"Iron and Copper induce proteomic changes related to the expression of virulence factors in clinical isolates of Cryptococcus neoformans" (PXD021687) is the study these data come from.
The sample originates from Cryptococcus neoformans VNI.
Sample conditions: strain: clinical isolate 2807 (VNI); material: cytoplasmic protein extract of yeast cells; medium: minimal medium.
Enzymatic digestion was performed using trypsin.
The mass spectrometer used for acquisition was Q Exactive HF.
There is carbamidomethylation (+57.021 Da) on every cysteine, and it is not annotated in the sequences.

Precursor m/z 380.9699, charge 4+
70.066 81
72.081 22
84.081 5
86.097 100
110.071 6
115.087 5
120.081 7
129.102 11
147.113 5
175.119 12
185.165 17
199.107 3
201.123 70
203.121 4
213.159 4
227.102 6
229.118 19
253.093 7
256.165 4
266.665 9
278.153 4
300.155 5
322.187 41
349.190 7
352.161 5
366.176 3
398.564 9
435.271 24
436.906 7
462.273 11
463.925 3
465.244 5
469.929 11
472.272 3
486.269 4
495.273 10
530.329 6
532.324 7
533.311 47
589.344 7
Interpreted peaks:
70.07  immonium P
72.08  immonium V
84.08  immonium K-NH3
86.10  immonium L/I
110.07  immonium H
120.08  immonium F
175.12  y(1)
185.17  a(2)
199.11  internal-PE-CO
213.16  b(2)
227.10  internal-PE
253.09  internal-DH
266.67  y(4)²⁺
322.19  y(2)
352.16  internal-VDH
366.18  internal-DHI
398.56  y(10)³⁺
435.27  y(3)
436.91  y(11)³⁺
465.24  b(4)
469.93  y(12)³⁺
472.27  y(8)²⁺
486.27  b(9)-H2O²⁺
495.27  b(9)²⁺
532.32  y(4)
589.34  y(5)
Candidate sequences:
1. LVDHIKPEGPLFR (99%)
PTMs: none
Elemental formula: C71H113N19O18
Calculated mass: 1519.8511 Da
Mass error: -0.4 ppm
Explained intensity: 67%
Bonds covered: 10 of 12
From protein: Alpha-aminoadipate reductase (CNAG_03588, J9VYK4)
Protein's organism: Cryptococcus neoformans
Observed mass: 1519.850 Da